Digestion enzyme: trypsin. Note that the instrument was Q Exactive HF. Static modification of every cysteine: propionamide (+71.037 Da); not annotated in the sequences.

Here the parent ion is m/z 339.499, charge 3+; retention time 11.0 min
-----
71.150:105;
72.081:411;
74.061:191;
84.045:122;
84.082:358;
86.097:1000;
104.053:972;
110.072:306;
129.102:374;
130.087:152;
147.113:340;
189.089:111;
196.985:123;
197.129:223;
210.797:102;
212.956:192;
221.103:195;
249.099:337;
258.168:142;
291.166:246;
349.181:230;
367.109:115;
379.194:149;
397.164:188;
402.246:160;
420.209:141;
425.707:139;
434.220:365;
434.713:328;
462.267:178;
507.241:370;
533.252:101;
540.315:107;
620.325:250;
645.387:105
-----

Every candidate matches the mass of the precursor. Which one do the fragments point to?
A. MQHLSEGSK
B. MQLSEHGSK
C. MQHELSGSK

A, MQHLSEGSK.

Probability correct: 99%
Peak assignments: 147.11 is y1, 74.06 is y1 2+, 291.17 is y3, 420.21 is y4, 507.24 is y5, 620.33 is y6, 379.19 is y7 2+, 397.16 is b3, 129.10 is y1-H2O, 130.09 is y1-NH3, 434.22 is y8-H2O 2+, 434.71 is y8-NH3 2+, 84.05 is imm(E-H2O), 84.08 is imm(K-NH3), 86.10 is imm(L/I), 104.05 is imm(M), 110.07 is imm(H)